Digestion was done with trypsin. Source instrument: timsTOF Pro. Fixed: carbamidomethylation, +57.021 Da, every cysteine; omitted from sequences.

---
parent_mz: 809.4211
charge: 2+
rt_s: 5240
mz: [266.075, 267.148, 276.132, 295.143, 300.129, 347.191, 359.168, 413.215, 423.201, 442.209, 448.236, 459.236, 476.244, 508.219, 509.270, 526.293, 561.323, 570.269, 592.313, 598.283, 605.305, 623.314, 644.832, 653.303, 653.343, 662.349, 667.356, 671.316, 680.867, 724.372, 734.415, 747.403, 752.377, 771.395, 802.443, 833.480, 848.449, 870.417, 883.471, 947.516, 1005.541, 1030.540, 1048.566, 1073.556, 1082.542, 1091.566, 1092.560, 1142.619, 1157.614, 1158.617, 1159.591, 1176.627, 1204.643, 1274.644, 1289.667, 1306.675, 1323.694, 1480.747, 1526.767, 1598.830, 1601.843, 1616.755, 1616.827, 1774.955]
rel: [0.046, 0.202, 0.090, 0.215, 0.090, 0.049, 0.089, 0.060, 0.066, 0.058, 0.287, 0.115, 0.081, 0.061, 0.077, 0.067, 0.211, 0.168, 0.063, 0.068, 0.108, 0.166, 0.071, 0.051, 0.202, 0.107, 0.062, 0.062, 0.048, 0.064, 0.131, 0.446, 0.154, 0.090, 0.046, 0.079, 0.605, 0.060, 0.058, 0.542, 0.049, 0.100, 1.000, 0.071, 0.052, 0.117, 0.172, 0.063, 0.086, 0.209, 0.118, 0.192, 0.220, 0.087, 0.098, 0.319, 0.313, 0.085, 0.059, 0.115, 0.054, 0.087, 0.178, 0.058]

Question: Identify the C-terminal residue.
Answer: K (lysine).

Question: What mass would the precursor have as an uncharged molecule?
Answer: It comes to 1616.828 Da, via (m/z − 1.00728) × 2.

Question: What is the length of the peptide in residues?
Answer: Number of residues: 13.

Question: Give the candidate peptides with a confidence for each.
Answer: FFFQTVTWITAEK, 99%

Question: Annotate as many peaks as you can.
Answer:
a2+	267.148
int FQ	276.132
b2+	295.143
y3+	347.191
int FFQ	423.201
b3+	442.209
y4+	448.236
y5+	561.323
b4+	570.269
b5-H2O+	653.303
y11-H2O++	653.343
y11++	662.349
b5+	671.316
y6+	747.403
b6-H2O+	752.377
y7+	848.449
y8+	947.516
y9+	1048.566
y10-H2O+	1158.617
y10-NH3+	1159.591
y10+	1176.627
y11-NH3+	1306.675
y11+	1323.694
Likely also present: GQNLLEEVELTFPK, charge 2, m/z 808.93; its peaks: b3+ 300.129, b4+ 413.215, b5+ 526.293, y9+ 1091.566, y10+ 1204.643